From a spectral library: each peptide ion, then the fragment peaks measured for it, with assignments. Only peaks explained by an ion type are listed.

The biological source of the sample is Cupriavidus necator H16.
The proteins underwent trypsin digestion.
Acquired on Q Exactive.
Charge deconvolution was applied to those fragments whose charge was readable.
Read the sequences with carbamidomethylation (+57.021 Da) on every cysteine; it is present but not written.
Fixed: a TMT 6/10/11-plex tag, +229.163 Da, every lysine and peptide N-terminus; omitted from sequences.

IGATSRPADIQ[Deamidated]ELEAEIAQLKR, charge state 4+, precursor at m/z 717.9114
101.072 1 imm(Q)
102.056 3 imm(E)
175.120 7 y1
230.172 10 whole tag
284.126 2 internal PAD
315.262 2 a1
343.258 2 b1
471.316 1 b3
572.363 2 b4
798.470 2 b6-NH3
815.498 4 b6
827.531 1 y5-NH3
844.560 2 y5
877.497 3 y13-NH3²⁺
957.646 5 y6
1098.616 10 b9
1157.725 3 y8
1286.765 2 y9
1340.738 3 b11
1399.853 1 y10
1469.786 6 b12
1528.899 2 y11
1582.870 3 b13
1711.912 5 b14
1771.024 7 y13
1782.950 4 b15
1911.992 6 b16
2054.139 5 y16
2868.634 100 precursor
Estimated confidence: confident, 98%